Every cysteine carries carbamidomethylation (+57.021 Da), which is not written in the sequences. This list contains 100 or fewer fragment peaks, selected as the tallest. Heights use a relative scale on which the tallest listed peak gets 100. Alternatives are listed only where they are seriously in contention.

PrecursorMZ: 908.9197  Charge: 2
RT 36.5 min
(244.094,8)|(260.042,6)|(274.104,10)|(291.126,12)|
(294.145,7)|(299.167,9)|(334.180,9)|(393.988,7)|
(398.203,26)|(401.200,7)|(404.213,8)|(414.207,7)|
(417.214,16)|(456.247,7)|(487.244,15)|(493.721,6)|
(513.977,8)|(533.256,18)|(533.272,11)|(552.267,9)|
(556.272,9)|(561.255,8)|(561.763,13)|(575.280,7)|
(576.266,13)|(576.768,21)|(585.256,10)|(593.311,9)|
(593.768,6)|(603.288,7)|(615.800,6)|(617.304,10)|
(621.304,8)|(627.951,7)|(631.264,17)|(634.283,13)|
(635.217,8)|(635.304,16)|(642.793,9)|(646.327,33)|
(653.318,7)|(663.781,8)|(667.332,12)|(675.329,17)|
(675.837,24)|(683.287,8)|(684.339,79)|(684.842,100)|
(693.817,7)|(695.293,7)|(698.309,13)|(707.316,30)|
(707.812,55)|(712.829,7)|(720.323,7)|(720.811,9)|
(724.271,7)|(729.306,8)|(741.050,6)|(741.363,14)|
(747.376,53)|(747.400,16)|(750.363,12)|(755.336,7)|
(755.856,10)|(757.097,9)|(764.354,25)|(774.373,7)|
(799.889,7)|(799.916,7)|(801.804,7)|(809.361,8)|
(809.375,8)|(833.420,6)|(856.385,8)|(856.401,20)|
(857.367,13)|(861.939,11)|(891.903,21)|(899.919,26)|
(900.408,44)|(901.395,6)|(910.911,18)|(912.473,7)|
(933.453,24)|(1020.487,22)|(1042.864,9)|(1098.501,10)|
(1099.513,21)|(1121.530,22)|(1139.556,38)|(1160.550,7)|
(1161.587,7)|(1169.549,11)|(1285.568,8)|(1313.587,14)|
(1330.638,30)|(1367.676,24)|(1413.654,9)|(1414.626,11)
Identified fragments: 291.126 y3, 404.213 y4, 533.256 y5, 809.375 y14^2, 585.256 b5, 741.363 b6, 856.385 b7, 1098.501 b9, 1169.549 b10, 642.793 b11^2, 707.316 b12^2, 856.401 b15^2, 274.104 y3-NH3, 631.264 y6-NH3, 576.266 b10-H2O^2, 576.768 b10-NH3^2, 634.283 b11-NH3^2, 698.309 b12-H2O^2, 755.336 b13-NH3^2, 899.919 precursor-H2O^2, 900.408 precursor-NH3^2, 414.207 internal-QER
Candidate peptides:
#1 QAQQERDELADEIANS [strong]
PTMs: none
Molecular formula: C72H117N23O32
Monoisotopic mass: 1815.8235 Da
Mass error: +0.7 ppm
Explained intensity: 22%
Bonds covered: 10 of 15
Source protein: Myosin-9 (MYH9, P35579)
Neutral mass: 1815.825 Da
Specificity: one end was not made by the enzyme
Order not fixed by the main ion series: Q1-A2, Q3-E5, E8-L9, A14-N15

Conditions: In terms of species, the sample is from Homo sapiens. Sample conditions: strain: FreeStyle 293-F; material: cells; treatment: vehicle (DMSO); time: 10 min. Proteins were digested with trypsin.